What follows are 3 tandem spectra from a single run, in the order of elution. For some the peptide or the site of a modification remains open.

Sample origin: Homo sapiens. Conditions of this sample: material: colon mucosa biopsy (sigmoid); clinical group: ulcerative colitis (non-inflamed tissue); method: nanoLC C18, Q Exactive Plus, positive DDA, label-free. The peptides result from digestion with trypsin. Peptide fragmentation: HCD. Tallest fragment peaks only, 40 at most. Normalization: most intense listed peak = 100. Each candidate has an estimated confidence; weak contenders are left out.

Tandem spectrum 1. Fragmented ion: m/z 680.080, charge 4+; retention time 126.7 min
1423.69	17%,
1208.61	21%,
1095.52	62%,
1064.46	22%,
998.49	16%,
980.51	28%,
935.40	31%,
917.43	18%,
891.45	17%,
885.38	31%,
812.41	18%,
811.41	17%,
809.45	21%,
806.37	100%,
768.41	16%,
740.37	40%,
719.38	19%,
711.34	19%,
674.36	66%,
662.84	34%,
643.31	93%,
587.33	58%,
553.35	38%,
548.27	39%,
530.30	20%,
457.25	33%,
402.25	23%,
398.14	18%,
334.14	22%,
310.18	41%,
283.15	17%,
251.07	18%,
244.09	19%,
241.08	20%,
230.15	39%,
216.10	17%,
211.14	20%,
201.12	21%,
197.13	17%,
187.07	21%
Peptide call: TKPIWTRNPDDITNEEYGEFYK via the M+1 peak
Match confidence: 90%
Peak assignments:
806.37	y6
643.31	y5
310.18	y2
230.15	b2
662.84	b11++
457.25	y3
1064.46	y8
334.14	internal GEF
719.38	b12++
891.45	b15++

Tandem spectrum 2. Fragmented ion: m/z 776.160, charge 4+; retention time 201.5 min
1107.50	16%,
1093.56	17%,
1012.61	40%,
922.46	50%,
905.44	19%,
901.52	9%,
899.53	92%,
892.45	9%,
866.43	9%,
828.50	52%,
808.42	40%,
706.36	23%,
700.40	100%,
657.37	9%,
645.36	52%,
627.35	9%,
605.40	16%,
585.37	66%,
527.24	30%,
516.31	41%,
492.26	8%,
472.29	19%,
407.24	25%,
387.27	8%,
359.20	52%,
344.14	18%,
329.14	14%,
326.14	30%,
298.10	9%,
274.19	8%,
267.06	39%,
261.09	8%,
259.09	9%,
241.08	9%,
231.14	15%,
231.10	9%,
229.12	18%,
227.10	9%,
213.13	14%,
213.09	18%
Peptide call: EVDLKDYEDQQKQLEQVIAKDLLPSR via the M+1 peak
Match confidence: 80%
Peak assignments:
700.40	y6
899.53	y8
585.37	y5
828.50	y7
359.20	y3
1012.61	y9
326.14	b3-H2O
472.29	y4
229.12	b2
344.14	b3
1107.50	b9

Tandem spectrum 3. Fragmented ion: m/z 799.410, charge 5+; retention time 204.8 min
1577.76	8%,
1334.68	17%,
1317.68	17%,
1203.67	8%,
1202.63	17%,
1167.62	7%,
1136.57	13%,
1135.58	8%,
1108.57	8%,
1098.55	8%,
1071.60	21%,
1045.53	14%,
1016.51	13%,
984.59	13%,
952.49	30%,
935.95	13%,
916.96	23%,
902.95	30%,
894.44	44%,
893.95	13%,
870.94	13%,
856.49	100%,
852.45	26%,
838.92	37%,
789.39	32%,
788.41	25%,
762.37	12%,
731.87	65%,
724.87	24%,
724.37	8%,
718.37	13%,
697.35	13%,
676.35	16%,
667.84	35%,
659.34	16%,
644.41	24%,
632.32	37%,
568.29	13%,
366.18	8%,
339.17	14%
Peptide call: VHEEEIRELQAQLQEQQVQVEMDMSKPDLTAALR via the M+1 peak
Match confidence: 85%
Peak assignments:
856.49	y8
731.87	b12++
894.44	y16-NH3++
632.32	b10++
838.92	y15++
667.84	b11++
789.39	y14++
952.49	y17++
902.95	y16++
852.45	b14++
788.41	b13++
644.41	y6
724.87	y13++
916.96	b15++
1071.60	y10
1317.68	y12
1334.68	b11
659.34	y12++
984.59	y9
893.95	y16-H2O++
568.29	b9++
1016.51	y18++
1136.57	y20-NH3++
366.18	b3
1577.76	y14
1135.58	b9